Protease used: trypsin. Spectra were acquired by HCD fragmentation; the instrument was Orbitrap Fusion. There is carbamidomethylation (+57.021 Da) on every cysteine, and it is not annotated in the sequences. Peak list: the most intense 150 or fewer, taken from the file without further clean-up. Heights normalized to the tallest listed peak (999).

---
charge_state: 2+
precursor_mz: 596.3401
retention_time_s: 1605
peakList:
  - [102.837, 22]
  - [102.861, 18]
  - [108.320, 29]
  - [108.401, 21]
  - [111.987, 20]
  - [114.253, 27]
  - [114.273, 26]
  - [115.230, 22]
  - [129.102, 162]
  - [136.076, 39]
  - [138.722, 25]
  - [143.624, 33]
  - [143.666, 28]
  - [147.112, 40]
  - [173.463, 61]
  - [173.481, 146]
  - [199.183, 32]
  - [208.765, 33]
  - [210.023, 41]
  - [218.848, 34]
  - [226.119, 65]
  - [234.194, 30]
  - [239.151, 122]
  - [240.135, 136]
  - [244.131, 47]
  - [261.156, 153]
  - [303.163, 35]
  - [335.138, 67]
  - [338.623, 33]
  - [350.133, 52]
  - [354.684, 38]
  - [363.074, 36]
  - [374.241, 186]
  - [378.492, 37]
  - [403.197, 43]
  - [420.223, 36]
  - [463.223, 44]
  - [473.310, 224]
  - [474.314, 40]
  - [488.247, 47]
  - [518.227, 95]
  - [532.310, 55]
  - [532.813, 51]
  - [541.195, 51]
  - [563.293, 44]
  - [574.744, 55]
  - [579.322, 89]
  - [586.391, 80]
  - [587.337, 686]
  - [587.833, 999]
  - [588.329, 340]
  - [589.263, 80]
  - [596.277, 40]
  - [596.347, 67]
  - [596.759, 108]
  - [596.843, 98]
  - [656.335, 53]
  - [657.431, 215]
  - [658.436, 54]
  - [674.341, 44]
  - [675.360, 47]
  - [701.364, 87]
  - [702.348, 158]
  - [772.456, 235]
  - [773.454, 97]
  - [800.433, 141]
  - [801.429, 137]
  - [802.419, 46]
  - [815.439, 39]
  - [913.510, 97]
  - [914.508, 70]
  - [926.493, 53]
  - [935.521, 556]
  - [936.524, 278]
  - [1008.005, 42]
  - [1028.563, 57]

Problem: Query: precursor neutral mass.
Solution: Result 1190.666 Da; calc: (m/z − 1.00728) × 2.

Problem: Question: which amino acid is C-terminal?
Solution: Lysine, symbol K.

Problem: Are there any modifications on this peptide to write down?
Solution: No, none to report.

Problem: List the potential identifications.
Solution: QKYDAIVLNK (confident, 99%)

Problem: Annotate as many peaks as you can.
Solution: 147.112 (y1), 261.156 (y2), 374.241 (y3), 473.310 (y4), 586.391 (y5), 657.431 (y6), 772.456 (y7), 935.521 (y8), 532.310 (y9^2), 420.223 (b3), 129.102 (y1-H2O), 244.131 (y2-NH3), 239.151 (b2-H2O), 240.135 (b2-NH3), 403.197 (b3-NH3), 518.227 (b4-NH3), 589.263 (b5-NH3), 701.364 (b6-H2O), 702.348 (b6-NH3), 800.433 (b7-H2O), 913.510 (b8-H2O), 587.337 (p-H2O^2), 587.833 (p-NH3^2), 350.133 (internal-YDA), 136.076 (Y immonium), 474.314 (y4 isotope), 532.813 (y9^2 isotope), 588.329 (p-NH3^2 isotope), 658.436 (y6 isotope), 773.454 (y7 isotope), 801.429 (b7-H2O isotope), 914.508 (b8-H2O isotope), 936.524 (y8 isotope)

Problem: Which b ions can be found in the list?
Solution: b3.

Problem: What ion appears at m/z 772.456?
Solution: m/z 772.456 is due to y7, that is, the last 7 residues (DAIVLNK), charge 1+.

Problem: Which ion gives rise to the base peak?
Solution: m/z 587.833 = p-NH3^2; the whole peptide after loss of ammonia.

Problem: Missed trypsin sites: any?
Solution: After K2; 1 in total.